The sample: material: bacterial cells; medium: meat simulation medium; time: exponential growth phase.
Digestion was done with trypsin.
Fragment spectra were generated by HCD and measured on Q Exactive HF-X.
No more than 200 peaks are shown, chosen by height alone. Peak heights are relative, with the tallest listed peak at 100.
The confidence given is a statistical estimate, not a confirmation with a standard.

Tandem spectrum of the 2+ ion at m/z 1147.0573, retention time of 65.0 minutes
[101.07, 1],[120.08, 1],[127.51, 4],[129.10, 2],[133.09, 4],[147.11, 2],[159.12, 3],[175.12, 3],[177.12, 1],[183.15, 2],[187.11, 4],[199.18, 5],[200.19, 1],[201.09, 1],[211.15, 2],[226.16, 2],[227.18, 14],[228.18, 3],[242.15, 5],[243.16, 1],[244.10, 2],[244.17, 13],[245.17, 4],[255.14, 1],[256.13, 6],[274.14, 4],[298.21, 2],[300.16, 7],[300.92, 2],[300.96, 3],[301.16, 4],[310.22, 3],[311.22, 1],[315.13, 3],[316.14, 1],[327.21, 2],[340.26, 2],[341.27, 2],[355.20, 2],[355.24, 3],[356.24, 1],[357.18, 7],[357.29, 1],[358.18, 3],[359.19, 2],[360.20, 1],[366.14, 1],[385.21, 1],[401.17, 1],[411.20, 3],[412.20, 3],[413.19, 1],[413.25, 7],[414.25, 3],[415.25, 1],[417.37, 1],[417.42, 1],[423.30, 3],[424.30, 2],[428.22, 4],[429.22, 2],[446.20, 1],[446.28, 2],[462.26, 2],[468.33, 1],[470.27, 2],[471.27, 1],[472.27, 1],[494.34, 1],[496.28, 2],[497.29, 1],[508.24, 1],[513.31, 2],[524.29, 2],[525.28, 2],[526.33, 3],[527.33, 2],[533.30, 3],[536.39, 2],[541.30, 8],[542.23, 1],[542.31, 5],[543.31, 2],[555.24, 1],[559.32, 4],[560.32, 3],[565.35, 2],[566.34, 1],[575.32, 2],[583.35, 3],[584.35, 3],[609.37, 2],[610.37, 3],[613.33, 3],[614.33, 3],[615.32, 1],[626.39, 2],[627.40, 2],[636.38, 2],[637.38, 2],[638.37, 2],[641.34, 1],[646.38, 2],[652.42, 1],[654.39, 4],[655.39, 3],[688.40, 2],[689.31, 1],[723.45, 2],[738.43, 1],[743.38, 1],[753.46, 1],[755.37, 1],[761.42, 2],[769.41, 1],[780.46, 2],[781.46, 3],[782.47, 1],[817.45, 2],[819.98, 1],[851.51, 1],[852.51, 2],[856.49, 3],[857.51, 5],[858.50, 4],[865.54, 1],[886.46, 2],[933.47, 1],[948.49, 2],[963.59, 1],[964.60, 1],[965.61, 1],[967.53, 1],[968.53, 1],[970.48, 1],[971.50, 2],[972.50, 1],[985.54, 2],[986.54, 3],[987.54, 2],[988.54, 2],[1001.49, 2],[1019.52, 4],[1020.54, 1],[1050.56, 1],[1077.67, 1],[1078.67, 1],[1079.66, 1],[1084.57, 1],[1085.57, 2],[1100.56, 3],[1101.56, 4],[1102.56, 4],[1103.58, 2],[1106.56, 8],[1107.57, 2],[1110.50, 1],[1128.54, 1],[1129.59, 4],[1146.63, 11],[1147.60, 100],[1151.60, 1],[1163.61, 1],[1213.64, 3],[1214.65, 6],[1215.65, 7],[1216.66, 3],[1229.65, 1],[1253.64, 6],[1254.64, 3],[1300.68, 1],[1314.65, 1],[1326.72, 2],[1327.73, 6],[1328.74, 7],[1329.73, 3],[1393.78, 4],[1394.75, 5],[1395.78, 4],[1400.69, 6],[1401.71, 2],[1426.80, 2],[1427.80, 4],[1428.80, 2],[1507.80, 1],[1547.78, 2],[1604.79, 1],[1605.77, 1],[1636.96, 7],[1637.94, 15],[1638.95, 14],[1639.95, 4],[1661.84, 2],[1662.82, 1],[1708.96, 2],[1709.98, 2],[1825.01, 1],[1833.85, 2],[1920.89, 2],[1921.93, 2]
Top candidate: SVSVSGDGGFFFSAMELETAVR
Conf.: very strong
Alternative assignments: n/a
Matched intensity: 12% | Bonds covered: 17 of 21 | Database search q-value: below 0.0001 | Measured neutral mass: 2292.100 Da | Order taken from the database: S1-V2, G6-D7, T19-V21
What each peak is: y1 at 175.12, y4 at 446.28, y5 at 575.32, y6 at 688.40, y7 at 817.45, y8 at 948.49, y9 at 1019.52, y10 at 1106.56, y11 at 1253.64, y12 at 1400.69, y13 at 1547.78, y14 at 1604.79, y15 at 1661.84, y17 at 1833.85, y18 at 1920.89, b2 at 187.11, b3 at 274.14, b8 at 689.31, y9-H2O at 1001.49, b3-H2O at 256.13, b4-H2O at 355.20, a2 at 159.12, F immonium at 120.08, y10+i at 1107.57, y11+i at 1254.64